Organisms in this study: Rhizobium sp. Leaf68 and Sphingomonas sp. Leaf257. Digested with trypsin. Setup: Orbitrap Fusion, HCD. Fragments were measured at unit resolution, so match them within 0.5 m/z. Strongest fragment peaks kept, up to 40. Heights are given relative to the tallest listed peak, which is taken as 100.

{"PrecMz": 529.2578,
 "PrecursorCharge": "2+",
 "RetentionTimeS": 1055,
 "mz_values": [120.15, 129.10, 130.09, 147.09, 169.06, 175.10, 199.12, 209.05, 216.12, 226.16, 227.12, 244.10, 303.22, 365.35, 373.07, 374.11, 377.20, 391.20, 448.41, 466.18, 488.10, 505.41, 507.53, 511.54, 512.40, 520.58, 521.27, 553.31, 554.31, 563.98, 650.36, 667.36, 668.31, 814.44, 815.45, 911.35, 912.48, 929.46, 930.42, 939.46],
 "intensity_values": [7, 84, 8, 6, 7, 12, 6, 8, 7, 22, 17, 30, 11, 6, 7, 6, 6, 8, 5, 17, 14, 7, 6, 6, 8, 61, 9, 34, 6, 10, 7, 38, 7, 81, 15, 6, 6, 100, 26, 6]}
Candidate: KDFNSYGAR (prob. 0.99)
Mods: none | Error: +2.1 ppm | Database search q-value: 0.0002 | Precursor neutral mass: 1056.501 Da
Assigned peaks:
120.15  imm. F
175.10  y1
216.12  a2
226.16  b2-H2O
244.10  b2
303.22  y3
373.07  b3-H2O
391.20  b3
466.18  y4
505.41  b4
520.58  precursor-H2O^2
553.31  y5
554.31  y5 iso1
650.36  y6-NH3
667.36  y6
668.31  y6 iso1
814.44  y7
815.45  y7 iso1
911.35  y8-H2O
912.48  y8-NH3
929.46  y8
930.42  y8 iso1